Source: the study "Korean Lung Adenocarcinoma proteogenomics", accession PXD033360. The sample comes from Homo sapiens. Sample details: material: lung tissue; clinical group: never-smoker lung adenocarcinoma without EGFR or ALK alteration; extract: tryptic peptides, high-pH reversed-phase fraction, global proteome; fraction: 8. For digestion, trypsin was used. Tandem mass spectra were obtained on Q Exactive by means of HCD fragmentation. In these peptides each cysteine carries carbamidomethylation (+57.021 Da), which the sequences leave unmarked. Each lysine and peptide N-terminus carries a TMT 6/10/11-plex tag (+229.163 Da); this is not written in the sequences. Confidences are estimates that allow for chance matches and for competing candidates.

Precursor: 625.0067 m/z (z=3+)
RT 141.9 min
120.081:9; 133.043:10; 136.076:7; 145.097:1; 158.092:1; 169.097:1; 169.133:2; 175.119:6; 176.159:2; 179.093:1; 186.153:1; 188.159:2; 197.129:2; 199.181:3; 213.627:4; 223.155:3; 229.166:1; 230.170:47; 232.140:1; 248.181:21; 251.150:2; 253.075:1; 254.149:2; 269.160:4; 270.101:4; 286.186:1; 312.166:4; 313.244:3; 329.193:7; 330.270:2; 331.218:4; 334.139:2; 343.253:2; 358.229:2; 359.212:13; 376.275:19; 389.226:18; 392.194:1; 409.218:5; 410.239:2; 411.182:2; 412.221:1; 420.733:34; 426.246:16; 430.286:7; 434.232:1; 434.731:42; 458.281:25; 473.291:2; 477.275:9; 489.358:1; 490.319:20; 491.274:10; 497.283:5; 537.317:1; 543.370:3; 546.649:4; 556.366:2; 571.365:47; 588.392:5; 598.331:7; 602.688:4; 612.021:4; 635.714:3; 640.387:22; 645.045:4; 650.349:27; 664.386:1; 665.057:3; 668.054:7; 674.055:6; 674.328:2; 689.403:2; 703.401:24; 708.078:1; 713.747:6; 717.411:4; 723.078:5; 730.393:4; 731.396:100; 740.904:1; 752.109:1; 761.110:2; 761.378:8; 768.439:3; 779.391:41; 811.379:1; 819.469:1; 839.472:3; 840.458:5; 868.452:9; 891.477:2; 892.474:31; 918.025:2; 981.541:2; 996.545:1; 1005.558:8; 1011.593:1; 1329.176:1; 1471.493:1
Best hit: EVLCHLIECNK (0.99)
Precursor mass error: -1.1 ppm
Matched intensity: 62%
Cleavages seen: 10 of 10
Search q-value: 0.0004
Protein's organism: Homo sapiens
Order not shown by the fragments: none
Marked peaks: 133.043 immonium C(cam), 223.155 int HL-CO, 230.170 whole tag, 251.150 int HL, 331.218 a(1), 359.212 b(1), 376.275 y(1), 411.182 int LCH, 430.286 a(2), 434.731 b(5)++, 458.281 b(2), 473.291 y(2)-NH3, 490.319 y(2), 491.274 b(6)++, 543.370 a(3), 571.365 b(3), 650.349 y(3), 703.401 a(4), 731.396 b(4), 761.378 y(4)-H2O, 779.391 y(4), 840.458 a(5), 868.452 b(5), 892.474 y(5), 981.541 b(6), 1005.558 y(6)